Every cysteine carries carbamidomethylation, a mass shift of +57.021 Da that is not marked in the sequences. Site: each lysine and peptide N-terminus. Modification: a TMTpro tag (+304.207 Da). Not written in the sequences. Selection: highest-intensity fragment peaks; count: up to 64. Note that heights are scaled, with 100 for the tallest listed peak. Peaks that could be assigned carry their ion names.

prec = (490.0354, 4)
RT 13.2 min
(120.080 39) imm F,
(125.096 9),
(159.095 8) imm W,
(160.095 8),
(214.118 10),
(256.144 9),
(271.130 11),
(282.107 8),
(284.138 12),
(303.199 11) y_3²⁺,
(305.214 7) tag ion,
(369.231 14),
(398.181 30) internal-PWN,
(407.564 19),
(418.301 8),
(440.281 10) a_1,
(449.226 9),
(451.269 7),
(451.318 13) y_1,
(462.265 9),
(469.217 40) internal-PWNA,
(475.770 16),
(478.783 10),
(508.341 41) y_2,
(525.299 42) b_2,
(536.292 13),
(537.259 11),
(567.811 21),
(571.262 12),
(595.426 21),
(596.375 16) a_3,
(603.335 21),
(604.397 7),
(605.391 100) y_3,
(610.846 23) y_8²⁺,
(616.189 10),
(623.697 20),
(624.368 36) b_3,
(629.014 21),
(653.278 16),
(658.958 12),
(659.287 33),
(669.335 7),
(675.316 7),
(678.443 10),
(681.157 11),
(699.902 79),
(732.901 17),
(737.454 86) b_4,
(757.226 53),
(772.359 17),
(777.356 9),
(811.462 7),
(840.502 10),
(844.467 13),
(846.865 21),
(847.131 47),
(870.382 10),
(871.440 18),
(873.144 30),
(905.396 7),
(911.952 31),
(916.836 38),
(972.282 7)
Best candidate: YGVLPWNAFPGK, 99%
Elemental formula: C83[13C]14H143N17[15N]4O21 | Calculated monoisotopic mass: 1956.1118 Da | Error: +0.3 ppm | Matched intensity: 38% | Bonds covered: 6 of 11 | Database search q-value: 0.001 | Protein match: Myelin proteolipid protein (PLP1, P60201) | Residues: 207-218 | Termini: one end was not made by the enzyme

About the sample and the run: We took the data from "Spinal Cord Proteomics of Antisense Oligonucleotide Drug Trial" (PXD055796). The sample was taken from Homo sapiens. Sample details: run type: fraction series; material: spinal cord tissue; extract: high-pH reversed-phase peptide fraction; fraction: 56. The proteins underwent trypsin digestion. The instrument was Orbitrap Astral, and the fragmentation method was HCD.